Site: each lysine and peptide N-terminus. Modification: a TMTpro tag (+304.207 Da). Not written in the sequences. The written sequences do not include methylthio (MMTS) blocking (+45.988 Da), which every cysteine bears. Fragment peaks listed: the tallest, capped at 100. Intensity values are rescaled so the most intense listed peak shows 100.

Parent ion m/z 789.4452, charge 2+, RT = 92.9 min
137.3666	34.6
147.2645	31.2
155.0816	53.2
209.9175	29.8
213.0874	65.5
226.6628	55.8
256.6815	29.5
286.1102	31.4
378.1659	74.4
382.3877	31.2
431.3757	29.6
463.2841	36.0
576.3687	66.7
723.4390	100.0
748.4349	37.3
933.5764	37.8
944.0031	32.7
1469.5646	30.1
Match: ASLFPLPGLPDF
Confidence: 0.90
Modified residues: only the fixed ones
Calculated mass: 1576.8826 Da
Precursor error: -4.3 ppm
Share of listed intensity explained: 39%
Cleavage: one end was not made by the enzyme
Fragment matches:
378.1659	y3
463.2841	b2
576.3687	b3
723.4390	b4
933.5764	b6

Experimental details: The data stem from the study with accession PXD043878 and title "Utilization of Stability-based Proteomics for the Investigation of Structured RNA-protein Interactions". Taxonomy: Homo sapiens. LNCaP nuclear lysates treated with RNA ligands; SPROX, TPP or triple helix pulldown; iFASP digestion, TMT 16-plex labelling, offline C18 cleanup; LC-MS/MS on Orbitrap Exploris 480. Experimental condition: strain: LNCaP; material: nuclear lysate. The proteins were cleaved with trypsin. Tandem mass spectra were obtained on Orbitrap Exploris 480 by means of HCD fragmentation.